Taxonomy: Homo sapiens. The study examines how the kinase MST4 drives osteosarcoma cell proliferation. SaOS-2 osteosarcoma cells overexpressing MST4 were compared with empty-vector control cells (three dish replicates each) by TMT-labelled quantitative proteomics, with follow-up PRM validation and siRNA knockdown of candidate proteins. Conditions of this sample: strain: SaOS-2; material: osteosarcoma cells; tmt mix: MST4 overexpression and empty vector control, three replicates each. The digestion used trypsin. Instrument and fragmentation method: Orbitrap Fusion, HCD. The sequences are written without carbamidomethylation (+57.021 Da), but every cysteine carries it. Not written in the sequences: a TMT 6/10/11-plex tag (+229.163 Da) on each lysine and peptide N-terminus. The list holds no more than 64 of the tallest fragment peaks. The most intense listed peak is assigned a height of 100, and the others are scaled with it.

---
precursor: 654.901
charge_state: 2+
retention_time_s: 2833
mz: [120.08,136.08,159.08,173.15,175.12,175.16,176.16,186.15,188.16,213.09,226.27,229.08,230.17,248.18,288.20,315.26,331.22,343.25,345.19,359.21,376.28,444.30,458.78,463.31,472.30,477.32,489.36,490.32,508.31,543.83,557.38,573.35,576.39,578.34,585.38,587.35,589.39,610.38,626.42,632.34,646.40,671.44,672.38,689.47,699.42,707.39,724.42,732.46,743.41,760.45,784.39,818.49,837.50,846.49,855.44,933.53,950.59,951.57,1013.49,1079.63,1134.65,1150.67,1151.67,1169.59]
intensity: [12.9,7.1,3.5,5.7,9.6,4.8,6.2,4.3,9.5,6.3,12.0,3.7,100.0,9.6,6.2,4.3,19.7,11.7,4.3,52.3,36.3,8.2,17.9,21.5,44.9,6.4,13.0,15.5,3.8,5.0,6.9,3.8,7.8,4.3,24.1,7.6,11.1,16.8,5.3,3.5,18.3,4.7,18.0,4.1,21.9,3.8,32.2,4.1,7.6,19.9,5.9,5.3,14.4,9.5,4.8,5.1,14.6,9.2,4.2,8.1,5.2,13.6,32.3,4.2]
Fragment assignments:
mz,ion
376.28,y1 +K
463.31,y2 +S
610.38,y3 +F
724.42,y4 +N
837.50,y5 +I
950.59,y6 +L
359.21,b1 +E
472.30,b2 +L
585.38,b3 +I
699.42,b4 +N
846.49,b5 +F
933.53,b6 +S
707.39,y4-NH3
331.22,a1
444.30,a2
818.49,a5
120.08,immonium F
230.17,tag ion
Sequence: ELINFSK, probability 0.99
Modified residues: only the fixed ones | Chemical formula: C55[13C]8H103N11[15N]2O16 | Calculated monoisotopic mass: 1307.7855 Da | Share of listed intensity explained: 54% | Backbone bonds with an ion: 6 of 6 | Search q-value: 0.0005 | From protein: Son of sevenless homolog 1 (SOS1, Q07889) | Location: 954-960